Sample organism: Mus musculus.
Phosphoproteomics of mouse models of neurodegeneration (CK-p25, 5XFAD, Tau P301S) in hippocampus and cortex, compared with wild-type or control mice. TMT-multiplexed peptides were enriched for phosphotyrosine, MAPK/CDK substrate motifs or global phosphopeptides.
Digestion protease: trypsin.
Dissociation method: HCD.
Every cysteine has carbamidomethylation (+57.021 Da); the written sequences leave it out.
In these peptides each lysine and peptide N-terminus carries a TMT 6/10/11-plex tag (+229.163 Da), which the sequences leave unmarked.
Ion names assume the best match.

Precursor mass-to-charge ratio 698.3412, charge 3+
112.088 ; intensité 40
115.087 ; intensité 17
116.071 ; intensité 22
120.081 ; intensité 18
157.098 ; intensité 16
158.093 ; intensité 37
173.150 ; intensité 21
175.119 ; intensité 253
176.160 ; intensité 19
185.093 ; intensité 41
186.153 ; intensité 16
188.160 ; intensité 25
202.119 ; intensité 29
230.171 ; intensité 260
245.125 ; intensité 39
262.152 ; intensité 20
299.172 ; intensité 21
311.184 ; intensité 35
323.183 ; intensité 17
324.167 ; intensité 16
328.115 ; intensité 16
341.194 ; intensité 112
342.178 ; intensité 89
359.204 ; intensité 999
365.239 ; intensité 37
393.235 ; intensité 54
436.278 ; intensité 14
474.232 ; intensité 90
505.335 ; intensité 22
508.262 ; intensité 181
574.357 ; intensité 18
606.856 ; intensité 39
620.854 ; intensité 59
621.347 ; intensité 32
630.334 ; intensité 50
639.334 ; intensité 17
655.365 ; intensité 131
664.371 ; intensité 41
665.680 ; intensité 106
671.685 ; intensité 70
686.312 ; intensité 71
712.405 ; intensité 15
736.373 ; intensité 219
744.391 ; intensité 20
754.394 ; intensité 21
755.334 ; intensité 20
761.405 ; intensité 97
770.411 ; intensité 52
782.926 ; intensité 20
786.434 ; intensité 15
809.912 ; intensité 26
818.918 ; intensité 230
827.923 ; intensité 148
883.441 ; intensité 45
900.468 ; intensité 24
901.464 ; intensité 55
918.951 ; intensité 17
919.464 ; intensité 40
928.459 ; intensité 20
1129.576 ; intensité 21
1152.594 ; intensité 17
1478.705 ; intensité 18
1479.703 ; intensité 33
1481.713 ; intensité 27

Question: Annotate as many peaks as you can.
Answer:
mz,ion
175.12,y1+
262.15,y2+
359.20,y3+
474.23,y4+
686.31,y6+
393.24,b1+
508.26,b2+
621.35,b3+
736.37,b4+
883.44,b5+
620.85,b6++
158.09,y1-NH3+
245.13,y2-NH3+
341.19,y3-H2O+
342.18,y3-NH3+
755.33,y7-H3PO4+
630.33,y9-H3PO4++
744.39,y11-H3PO4++
655.37,b7-H3PO4++
761.41,b9-H3PO4++
818.92,b10-H3PO4++
365.24,a1+
665.68,parent-H3PO4+++
157.10,int. PS-CO
185.09,int. PS
328.12,int. PDD
505.34,int. FK
112.09,R-NH3 immonium
120.08,F immonium
230.17,intact tag

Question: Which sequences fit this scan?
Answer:
  YDLDFKS(+79.97)PDDPSR, probability 99%

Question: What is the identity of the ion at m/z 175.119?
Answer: mz=175.119; ion=y1+; description=the last residue (R), charge 1+

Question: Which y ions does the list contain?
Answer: y1, y2, y3, y4 and y6.

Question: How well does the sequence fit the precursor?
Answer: The m/z should be 698.3379 in theory, so the error is +4.7 ppm.